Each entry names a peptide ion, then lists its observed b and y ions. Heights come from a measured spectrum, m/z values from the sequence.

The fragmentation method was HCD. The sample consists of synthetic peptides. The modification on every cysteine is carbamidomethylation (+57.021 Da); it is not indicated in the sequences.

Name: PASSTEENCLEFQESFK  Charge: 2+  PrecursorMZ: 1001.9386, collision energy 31
147.113 30 y(1)+
169.097 100 b(2)+
256.129 74 b(3)+
294.181 34 y(2)+
343.161 15 b(4)+
381.213 66 y(3)+
444.209 8 b(5)+
510.256 53 y(4)+
573.251 17 b(6)+
638.314 49 y(5)+
702.294 23 b(7)+
785.383 96 y(6)+
816.337 13 b(8)+
914.425 64 y(7)+
976.368 9 b(9)+
1027.510 41 y(8)+
1089.452 7 b(10)+
1187.540 44 y(9)+
1218.494 17 b(11)+
1301.583 45 y(10)+
1365.563 6 b(12)+
1430.626 35 y(11)+
1493.621 3 b(13)+
1559.668 22 y(12)+
1660.716 14 y(13)+
1747.748 13 y(14)+
1834.780 15 y(15)+
1905.817 4 y(16)+

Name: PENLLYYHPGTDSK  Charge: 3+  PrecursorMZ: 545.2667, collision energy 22
147.113 1 y(1)+
227.103 16 b(2)+
234.145 56 y(2)+
302.650 4 y(6)++
341.146 8 b(3)+
452.712 4 y(8)++
454.230 7 b(4)+
507.241 2 y(5)+
515.753 22 b(8)++
534.243 8 y(9)++
567.314 7 b(5)+
590.785 14 y(10)++
604.294 30 y(6)+
647.327 7 y(11)++
700.828 100 b(12)++
704.349 35 y(12)++
730.377 5 b(6)+
741.353 5 y(7)+
744.344 4 b(13)++
768.870 19 y(13)++
893.440 6 b(7)+
904.416 3 y(8)+
1030.499 3 b(8)+
1067.479 3 y(9)+
1180.563 1 y(10)+

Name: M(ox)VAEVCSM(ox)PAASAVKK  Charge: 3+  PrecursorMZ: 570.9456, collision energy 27
147.113 5 y(1)+
247.111 22 b(2)+
275.208 5 y(2)+
318.148 12 b(3)+
374.276 2 y(3)+
386.240 37 y(8)++
445.313 2 y(4)+
447.191 11 b(4)+
459.758 5 y(9)++
503.273 5 y(10)++
532.345 8 y(5)+
546.259 12 b(5)+
583.289 22 y(11)++
603.382 17 y(6)+
632.823 18 y(12)++
674.420 8 y(7)+
697.344 18 y(13)++
706.290 7 b(6)+
732.863 76 y(14)++
771.472 100 y(8)+
782.397 7 y(15)++
793.322 8 b(7)+
918.508 4 y(9)+
940.357 6 b(8)+
1005.540 6 y(10)+
1165.570 2 y(11)+

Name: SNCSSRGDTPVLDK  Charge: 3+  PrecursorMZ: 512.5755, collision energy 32
147.113 23 y(1)+
202.082 29 b(2)+
262.140 30 y(2)+
286.176 17 y(5)++
336.700 1 y(6)++
362.113 5 b(3)+
375.224 25 y(3)+
474.292 8 y(4)+
500.775 4 y(9)++
531.717 1 b(10)++
544.291 23 y(10)++
571.345 32 y(5)+
587.807 56 y(11)++
667.822 100 y(12)++
672.393 9 y(6)+
724.844 14 y(13)++
844.441 4 y(8)+
864.326 2 b(8)+
965.374 1 b(9)+

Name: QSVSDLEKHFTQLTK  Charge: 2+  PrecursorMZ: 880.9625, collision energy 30
147.113 14 y(1)+
216.098 21 b(2)+
248.160 50 y(2)+
315.166 21 b(3)+
361.245 29 y(3)+
489.303 14 y(4)+
517.225 14 b(5)+
590.351 36 y(5)+
622.854 29 y(10)++
723.883 36 y(12)++
737.419 50 y(6)+
757.386 21 b(13)++
759.352 14 b(7)+
773.417 43 y(13)++
807.910 36 b(14)++
816.933 36 y(14)++
874.478 100 y(7)+
1002.573 50 y(8)+
1131.616 43 y(9)+
1244.700 36 y(10)+
1359.727 14 y(11)+
1446.759 43 y(12)+

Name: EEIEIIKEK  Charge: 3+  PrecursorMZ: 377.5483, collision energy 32
147.113 18 y(1)+
259.092 6 b(2)+
259.171 12 y(4)++
276.155 58 y(2)+
315.713 15 y(5)++
372.177 5 b(3)+
380.234 9 y(6)++
404.250 100 y(3)+
436.776 7 y(7)++
517.334 94 y(4)+
630.419 58 y(5)+
759.461 47 y(6)+